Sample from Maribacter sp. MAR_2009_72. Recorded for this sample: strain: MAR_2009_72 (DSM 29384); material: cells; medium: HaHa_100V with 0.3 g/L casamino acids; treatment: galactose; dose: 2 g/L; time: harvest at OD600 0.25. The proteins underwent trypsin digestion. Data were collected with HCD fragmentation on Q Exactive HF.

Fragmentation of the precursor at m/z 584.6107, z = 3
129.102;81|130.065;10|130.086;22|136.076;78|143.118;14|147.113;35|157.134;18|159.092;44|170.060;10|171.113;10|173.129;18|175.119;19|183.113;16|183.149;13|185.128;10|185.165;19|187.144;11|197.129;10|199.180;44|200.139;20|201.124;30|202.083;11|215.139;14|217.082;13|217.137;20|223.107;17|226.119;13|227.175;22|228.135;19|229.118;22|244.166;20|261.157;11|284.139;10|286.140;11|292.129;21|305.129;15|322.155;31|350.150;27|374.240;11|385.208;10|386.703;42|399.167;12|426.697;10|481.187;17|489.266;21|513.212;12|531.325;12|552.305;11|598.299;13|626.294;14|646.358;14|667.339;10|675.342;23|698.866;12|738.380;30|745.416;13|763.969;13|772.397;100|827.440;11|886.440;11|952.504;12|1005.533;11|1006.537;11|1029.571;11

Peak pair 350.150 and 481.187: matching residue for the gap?
Difference 131.037, in line with methionine (M) (residue mass 131.040).

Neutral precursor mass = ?
That works out to 1750.810 Da: (m/z − 1.00728) × 3.

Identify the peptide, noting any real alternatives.
WYMISNANPWDNLK (0.99)

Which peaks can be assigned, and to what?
{"y1+": 147.11, "y3+": 374.24, "y4+": 489.27, "y5+": 675.34, "y6+": 772.40, "y6++": 386.70, "y7+": 886.44, "b2+": 350.15, "b3+": 481.19, "y1-H2O+": 129.10, "y1-NH3+": 130.09, "a2+": 322.16, "int(PWD)": 399.17, "int(NPWD)": 513.21, "int(PWDNL)": 626.29, "imm. Y": 136.08, "imm. W": 159.09}